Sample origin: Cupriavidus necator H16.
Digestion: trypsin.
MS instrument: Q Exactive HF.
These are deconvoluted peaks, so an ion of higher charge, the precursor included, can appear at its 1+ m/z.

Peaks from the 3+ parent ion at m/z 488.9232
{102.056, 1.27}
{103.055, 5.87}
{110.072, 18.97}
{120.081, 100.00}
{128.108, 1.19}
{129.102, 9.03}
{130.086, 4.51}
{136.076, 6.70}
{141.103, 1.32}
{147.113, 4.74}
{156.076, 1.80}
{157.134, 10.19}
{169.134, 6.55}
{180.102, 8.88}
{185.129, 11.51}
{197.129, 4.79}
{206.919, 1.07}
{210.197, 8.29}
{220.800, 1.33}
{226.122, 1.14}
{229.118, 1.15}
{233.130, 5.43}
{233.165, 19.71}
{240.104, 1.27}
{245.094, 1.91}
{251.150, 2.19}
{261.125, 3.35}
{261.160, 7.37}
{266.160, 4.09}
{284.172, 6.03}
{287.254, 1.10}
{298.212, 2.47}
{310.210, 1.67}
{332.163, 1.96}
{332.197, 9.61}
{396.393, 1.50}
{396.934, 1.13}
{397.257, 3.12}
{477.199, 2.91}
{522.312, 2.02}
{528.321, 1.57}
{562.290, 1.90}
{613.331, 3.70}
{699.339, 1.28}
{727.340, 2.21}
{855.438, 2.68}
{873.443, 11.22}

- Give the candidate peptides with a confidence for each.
  1) FLALM[Oxidation]PYTDLHK, probability 0.99

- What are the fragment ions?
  {"Imm-H": 110.072, "Imm-F": 120.081, "y1-H2O": 129.102, "y1-NH3": 130.086, "Imm-Y": 136.076, "y1": 147.113, "int LA-CO": 157.134, "int LA": 185.129, "int DL": 229.118, "int LM[Oxidation]-CO": 233.130, "a2": 233.165, "int M[Oxidation]P": 245.094, "int LH": 251.150, "int LM[Oxidation]": 261.125, "b2": 261.160, "y2-H2O": 266.160, "y2": 284.172, "int LAL": 298.212, "int ALM[Oxidation]": 332.163, "b3": 332.197, "y3": 397.257, "int PYTD": 477.199, "b5-CH4SO": 528.321, "y5": 613.331, "int PYTDLH": 727.340, "y7-H2O": 855.438, "y7": 873.443}

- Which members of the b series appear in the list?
  b2 and b3.